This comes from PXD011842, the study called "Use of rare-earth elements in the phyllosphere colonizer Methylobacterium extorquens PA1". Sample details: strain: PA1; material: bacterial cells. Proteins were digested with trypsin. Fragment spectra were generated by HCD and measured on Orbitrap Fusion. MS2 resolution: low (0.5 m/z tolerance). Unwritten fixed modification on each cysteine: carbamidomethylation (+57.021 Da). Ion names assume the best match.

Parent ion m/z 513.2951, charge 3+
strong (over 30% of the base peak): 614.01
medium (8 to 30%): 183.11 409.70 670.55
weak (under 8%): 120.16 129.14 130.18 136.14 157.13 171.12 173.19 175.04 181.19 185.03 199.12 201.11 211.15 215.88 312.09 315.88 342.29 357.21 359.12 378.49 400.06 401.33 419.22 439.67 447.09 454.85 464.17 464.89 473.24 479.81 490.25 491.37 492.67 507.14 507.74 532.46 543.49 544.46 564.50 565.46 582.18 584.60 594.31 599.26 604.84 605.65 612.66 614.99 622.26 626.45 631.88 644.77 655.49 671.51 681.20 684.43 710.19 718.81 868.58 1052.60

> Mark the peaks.
- 175.04: y1
- 543.49: y5
- 464.17: y8++
- 565.46: y10++
- 614.01: y11++
- 409.70: y11+++
- 670.55: y12++
- 718.81: y13++
- 199.12: b2
- 312.09: b3
- 157.13: y1-H2O
- 604.84: y11-H2O++
- 171.12: a2

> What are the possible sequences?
{"TPIPSDRLDAILAR": 0.99}

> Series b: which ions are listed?
b2 and b3.

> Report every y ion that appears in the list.
y1, y5, y8, y10, y11, y12 and y13.